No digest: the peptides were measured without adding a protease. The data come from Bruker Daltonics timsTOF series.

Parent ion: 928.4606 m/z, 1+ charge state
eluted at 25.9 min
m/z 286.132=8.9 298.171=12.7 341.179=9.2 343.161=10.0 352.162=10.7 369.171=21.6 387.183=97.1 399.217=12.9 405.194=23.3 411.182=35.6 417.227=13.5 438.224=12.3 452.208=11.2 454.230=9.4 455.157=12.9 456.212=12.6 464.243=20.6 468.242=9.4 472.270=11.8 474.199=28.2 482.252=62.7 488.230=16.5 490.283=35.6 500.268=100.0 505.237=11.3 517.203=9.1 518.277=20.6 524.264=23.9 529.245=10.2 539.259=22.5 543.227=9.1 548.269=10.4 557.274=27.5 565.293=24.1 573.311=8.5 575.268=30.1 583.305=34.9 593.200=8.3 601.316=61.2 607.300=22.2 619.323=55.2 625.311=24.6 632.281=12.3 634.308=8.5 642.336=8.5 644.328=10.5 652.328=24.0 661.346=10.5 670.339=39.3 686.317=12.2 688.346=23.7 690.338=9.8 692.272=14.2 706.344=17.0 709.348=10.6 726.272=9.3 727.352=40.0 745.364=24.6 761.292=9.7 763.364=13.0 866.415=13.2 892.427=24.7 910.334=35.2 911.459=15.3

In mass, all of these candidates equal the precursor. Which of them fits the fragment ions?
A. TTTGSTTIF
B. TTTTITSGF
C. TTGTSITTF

Option B. Count the b and y ions that match: 2 for A, 8 for B and 1 for C.

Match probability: 99%
Labelled peaks:
387.183,b4-H2O
405.194,b4
411.182,y4
417.227,internal TTTI
490.283,a5
500.268,b5-H2O
518.277,b5
524.264,y5
601.316,b6-H2O
607.300,y6-H2O
619.323,b6
625.311,y6
688.346,b7-H2O
706.344,b7
745.364,b8-H2O
763.364,b8